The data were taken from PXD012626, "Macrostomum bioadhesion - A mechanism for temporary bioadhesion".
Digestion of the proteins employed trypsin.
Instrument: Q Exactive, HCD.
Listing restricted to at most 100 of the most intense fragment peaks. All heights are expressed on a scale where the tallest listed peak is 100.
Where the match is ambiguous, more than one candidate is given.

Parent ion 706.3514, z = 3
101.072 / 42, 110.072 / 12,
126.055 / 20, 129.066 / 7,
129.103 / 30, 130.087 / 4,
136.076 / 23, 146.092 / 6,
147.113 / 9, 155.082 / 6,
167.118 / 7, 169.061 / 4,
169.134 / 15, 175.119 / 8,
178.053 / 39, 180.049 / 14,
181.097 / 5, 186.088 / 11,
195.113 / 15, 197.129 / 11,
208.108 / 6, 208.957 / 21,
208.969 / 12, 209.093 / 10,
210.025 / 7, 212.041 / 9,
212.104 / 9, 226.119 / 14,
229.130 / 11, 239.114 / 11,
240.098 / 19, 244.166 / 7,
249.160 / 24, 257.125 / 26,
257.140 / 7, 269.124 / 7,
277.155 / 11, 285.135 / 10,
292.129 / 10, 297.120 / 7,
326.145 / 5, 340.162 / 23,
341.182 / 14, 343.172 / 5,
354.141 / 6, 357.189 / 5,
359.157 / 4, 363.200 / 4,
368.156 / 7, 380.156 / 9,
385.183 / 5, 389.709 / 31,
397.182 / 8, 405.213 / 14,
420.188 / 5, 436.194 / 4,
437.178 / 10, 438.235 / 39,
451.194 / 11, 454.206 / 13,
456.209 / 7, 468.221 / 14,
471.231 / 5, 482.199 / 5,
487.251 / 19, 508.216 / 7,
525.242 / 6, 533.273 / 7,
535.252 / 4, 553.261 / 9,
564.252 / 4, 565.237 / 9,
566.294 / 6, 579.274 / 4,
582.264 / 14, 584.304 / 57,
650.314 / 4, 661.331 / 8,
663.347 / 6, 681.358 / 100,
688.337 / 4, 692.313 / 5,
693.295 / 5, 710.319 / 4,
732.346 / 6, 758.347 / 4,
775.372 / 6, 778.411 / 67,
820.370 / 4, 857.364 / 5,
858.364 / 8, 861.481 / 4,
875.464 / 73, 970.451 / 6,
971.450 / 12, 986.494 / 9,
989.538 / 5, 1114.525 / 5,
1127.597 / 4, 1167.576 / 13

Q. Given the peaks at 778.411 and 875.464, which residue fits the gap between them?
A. The gap comes to 97.053. The residue that fits is proline (P), residue mass 97.053.

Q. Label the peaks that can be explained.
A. y1 = 147.113; y5 = 487.251; y6 = 584.304; y7 = 681.358; y7^2 = 341.182; y8 = 778.411; y8^2 = 389.709; y9 = 875.464; y9^2 = 438.235; y11^2 = 566.294; b2 = 277.155; b3 = 405.213; b4 = 533.273; b5 = 661.331; b7 = 775.372; b11 = 1114.525; y1-H2O = 129.103; y1-NH3 = 130.087; y7-H2O = 663.347; y10-NH3 = 986.494; b7-NH3 = 758.347; a2 = 249.160; internal GP = 155.082; internal PP-CO = 167.118; internal QG = 186.088; internal PP = 195.113; internal GGP = 212.104; internal QP = 226.119; internal QQ-CO = 229.130; internal QQ = 257.125; internal GGPG = 269.124; internal YQ = 292.129; internal QGGP = 340.162; internal QQQ = 385.183; internal YQQ = 420.188; internal PGGQQ = 468.221; internal PPPGGE = 535.252; immonium Q = 101.072; immonium Y = 136.076

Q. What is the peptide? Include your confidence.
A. LYQQQGGPGGQQPPPPPGGEK
Assignment confidence: almost certain, 99%
Other possibilities: none close

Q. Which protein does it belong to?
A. Uncharacterized protein (BOX15_Mlig032526g1, A0A267FBX4), residues 649 to 669.

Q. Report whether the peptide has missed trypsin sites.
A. Zero missed sites.

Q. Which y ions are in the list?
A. y1, y5, y6, y7, y8, y9 and y11.